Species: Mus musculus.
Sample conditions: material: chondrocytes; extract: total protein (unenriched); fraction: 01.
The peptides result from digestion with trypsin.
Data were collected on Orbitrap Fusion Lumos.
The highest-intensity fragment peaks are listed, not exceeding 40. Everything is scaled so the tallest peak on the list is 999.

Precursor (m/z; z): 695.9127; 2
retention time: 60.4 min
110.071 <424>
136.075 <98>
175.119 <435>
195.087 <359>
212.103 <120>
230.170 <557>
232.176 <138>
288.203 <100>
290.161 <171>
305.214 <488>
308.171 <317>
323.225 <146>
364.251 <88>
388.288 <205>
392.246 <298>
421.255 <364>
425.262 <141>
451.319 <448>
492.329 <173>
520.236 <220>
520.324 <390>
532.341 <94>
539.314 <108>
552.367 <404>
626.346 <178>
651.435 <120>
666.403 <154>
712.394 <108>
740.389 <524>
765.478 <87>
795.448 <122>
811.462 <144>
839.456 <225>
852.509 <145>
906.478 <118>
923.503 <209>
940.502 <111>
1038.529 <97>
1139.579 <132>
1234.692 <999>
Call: [TMTpro]-SFSNVTK[TMTpro] (prob. 0.99)
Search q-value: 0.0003
Source protein: Activating signal cointegrator 1 complex subunit 3 (Ascc3, E9PZJ8)
Residues: 12-18
Order not shown by the fragments: none
Peaks accounted for:
110.071 <424> [unknown]
136.075 <98> [unknown]
175.119 <435> [unknown]
195.087 <359> [unknown]
212.103 <120> [unknown]
230.170 <557> [unknown]
232.176 <138> [unknown]
288.203 <100> [unknown]
290.161 <171> [unknown]
305.214 <488> [tag ion]
308.171 <317> [unknown]
323.225 <146> [unknown]
364.251 <88> [a1+]
388.288 <205> [unknown]
392.246 <298> [b1+]
421.255 <364> [unknown]
425.262 <141> [unknown]
451.319 <448> [y1+]
492.329 <173> [unknown]
520.236 <220> [unknown]
520.324 <390> [unknown]
532.341 <94> [unknown]
539.314 <108> [b2+]
552.367 <404> [y2+]
626.346 <178> [b3+]
651.435 <120> [y3+]
666.403 <154> [unknown]
712.394 <108> [a4+]
740.389 <524> [b4+]
765.478 <87> [y4+]
795.448 <122> [unknown]
811.462 <144> [a5+]
839.456 <225> [b5+]
852.509 <145> [y5+]
906.478 <118> [unknown]
923.503 <209> [unknown]
940.502 <111> [b6+]
1038.529 <97> [unknown]
1139.579 <132> [unknown]
1234.692 <999> [unknown]